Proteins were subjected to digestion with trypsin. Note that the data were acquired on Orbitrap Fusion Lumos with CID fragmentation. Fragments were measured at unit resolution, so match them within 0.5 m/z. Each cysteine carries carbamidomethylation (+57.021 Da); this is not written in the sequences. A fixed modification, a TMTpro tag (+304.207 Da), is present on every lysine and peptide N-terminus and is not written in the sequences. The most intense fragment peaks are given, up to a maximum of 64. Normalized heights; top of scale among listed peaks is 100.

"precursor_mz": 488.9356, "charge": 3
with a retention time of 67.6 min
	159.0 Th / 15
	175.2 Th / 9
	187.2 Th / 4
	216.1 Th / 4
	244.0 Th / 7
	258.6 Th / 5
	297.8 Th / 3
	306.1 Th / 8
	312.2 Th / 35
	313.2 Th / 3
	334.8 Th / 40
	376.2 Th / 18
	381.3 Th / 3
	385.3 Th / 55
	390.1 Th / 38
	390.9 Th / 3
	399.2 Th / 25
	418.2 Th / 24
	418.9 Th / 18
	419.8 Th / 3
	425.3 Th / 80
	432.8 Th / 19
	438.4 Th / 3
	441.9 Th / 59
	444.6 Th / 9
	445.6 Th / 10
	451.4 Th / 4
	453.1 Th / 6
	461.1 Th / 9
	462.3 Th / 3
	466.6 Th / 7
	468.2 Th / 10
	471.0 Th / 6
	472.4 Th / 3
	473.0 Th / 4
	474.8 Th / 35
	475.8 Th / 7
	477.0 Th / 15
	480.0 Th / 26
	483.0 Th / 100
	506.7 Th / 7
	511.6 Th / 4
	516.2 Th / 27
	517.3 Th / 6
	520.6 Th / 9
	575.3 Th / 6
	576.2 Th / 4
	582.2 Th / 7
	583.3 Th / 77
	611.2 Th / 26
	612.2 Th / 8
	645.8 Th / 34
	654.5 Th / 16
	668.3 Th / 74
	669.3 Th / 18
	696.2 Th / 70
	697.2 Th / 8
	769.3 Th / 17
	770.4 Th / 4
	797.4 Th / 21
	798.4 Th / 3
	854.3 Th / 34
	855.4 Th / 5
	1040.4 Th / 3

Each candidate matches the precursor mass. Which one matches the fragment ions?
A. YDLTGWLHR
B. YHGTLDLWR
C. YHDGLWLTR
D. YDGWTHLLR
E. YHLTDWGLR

Pick A, YDLTGWLHR. Compare the matched b and y ions: 17 for A, 5 for B, 5 for C, 5 for D and 3 for E.

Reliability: 0.99
Ions assigned: 159.0 -> imm. W | 175.2 -> y1 | 306.1 -> y4^2 | 312.2 -> y2 | 334.8 -> y5^2 | 376.2 -> y6-H2O^2 | 385.3 -> y6^2 | 390.1 -> b4-H2O^2 | 399.2 -> b4^2 | 418.9 -> b5-H2O^2 | 425.3 -> y3 | 432.8 -> y7-H2O^2 | 441.9 -> y7^2 | 468.2 -> b1 | 483.0 -> parent-H2O^3 | 520.6 -> b6^2 | 583.3 -> b2 | 611.2 -> y4 | 612.2 -> y4 13C | 645.8 -> b8^2 | 668.3 -> y5 or a3 | 696.2 -> b3 | 697.2 -> b3 13C | 769.3 -> y6 | 770.4 -> y6 13C | 797.4 -> b4 | 798.4 -> b4 13C | 854.3 -> b5 | 855.4 -> b5 13C | 1040.4 -> b6